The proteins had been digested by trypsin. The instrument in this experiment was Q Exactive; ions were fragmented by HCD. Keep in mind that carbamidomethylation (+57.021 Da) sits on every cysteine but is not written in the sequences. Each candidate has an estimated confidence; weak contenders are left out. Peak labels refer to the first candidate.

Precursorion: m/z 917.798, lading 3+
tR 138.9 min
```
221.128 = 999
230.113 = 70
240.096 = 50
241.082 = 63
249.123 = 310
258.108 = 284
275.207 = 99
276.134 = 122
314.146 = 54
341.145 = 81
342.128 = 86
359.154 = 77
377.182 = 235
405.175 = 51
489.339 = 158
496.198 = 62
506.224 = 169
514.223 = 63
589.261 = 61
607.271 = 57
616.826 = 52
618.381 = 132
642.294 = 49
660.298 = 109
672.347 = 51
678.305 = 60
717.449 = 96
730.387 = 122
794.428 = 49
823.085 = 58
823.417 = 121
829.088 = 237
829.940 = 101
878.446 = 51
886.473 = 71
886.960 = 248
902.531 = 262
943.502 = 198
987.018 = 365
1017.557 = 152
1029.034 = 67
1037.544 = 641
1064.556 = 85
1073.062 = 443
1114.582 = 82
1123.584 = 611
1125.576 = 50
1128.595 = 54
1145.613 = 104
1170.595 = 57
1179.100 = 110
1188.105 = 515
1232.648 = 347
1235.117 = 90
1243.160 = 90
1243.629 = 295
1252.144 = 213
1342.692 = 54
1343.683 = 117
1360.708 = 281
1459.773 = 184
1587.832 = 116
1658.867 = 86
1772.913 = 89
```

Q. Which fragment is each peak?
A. 275.207 is y2 +KK, 489.339 is y4 +TL, 618.381 is y5 +E, 717.449 is y6 +V, 902.531 is y8 +GQ, 1017.557 is y9 +D, 1145.613 is y10 +Q, 1232.648 is y11 +S, 616.826 is y11++, 1360.708 is y12 +Q, 1459.773 is y13 +V, 730.387 is y13++, 1587.832 is y14 +Q, 794.428 is y14++, 1658.867 is y15 +A, 829.940 is y15++, 1772.913 is y16 +N, 886.960 is y16++, 943.502 is y17++ +L, 987.018 is y18++ +S, 1037.544 is y19++ +T, 1073.062 is y20++ +A, 1123.584 is y21++ +T, 1188.105 is y22++ +E, 1252.144 is y23++ +Q, 249.123 is b2 +TF, 377.182 is b3 +Q, 506.224 is b4 +E, 607.271 is b5 +T, 678.305 is b6 +A, 1128.595 is y10-NH3, 1342.692 is y12-H2O, 1343.683 is y12-NH3, 672.347 is y12-NH3++, 878.446 is y16-NH3++, 1029.034 is y19-NH3++, 1064.556 is y20-NH3++, 1114.582 is y21-H2O++, 1179.100 is y22-H2O++, 1243.629 is y23-NH3++, 589.261 is b5-H2O, 660.298 is b6-H2O, 221.128 is a2, 230.113 is int. QE-CO, 240.096 is int. QE-H2O, 258.108 is int. QE, 276.134 is int. FQ, 314.146 is int. NAQ, 341.145 is int. QET-H2O, 359.154 is int. QET, 405.175 is int. FQE

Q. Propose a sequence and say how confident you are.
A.
* TFQETATSLNAQVQSQDGQVETLKK - 0.99

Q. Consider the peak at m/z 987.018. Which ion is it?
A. What appears at m/z 987.018 is y18++, namely the last 18 residues (SLNAQVQSQDGQVETLKK), charge 2+.

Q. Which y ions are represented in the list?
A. y2, y4, y5, y6, y8, y9, y10, y11, y12, y13, y14, y15, y16, y17, y18, y19, y20, y21, y22 and y23.

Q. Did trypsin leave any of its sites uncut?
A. Yes, 1; the enzyme did not cut after K24.

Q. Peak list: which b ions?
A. b2, b3, b4, b5 and b6.